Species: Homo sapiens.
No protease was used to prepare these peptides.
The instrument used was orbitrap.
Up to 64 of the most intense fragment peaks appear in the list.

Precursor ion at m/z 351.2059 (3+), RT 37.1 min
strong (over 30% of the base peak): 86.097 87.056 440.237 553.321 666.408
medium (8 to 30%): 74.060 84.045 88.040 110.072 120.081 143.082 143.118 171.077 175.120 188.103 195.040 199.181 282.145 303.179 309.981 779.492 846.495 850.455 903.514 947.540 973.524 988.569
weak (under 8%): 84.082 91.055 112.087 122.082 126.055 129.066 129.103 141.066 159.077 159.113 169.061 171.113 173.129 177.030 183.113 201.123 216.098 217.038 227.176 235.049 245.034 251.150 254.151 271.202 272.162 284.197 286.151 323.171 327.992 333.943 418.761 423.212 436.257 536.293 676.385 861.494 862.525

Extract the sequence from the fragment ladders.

For the precursor at m/z 351.2059 in charge state 3+, the neutral mass is 1050.596 Da.

The y ladder begins at 19.018 (water plus a proton) and is read from the C-terminus:
y1 175.120: +156.102 = R
y2 303.179: +128.059 = Q
y3 440.237: +137.058 = H
y4 553.321: +113.084 = L/I
y5 666.408: +113.087 = L/I
y6 779.492: +113.084 = L/I
From the last y ion to the whole peptide (MH+): 272.11 = a gap, not read here

Combined: <272.11>LLLHQR. These steps give only the mass of each gap. L stands for leucine or isoleucine, which have the same mass.

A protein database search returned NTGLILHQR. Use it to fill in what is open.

272.11 Da is NTG, whose residues add up to 272.112.
Its calculated mass is 1050.593 Da, and the precursor gives 1050.596.

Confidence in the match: secure, 99%
Identified fragments:
mz,ion
86.097,Imm-L/I
553.321,y_4
440.237,y_3
666.408,y_5
87.056,a_1
303.179,y_2
779.492,y_6
175.120,y_1
110.072,Imm-H
199.181,internal-LI-CO
84.045,Imm-Q-NH3
74.060,Imm-T
143.118,internal-GL-CO
188.103,a_2
418.761,y_7 2+
227.176,internal-LI
171.113,internal-GL
284.197,internal-GLI
216.098,b_2
286.151,y_2-NH3
254.151,internal-TGL-H2O
251.150,internal-LH
272.162,internal-TGL
423.212,y_3-NH3
112.087,Imm-R-NH3
159.077,internal-TG
141.066,internal-TG-H2O
536.293,y_4-NH3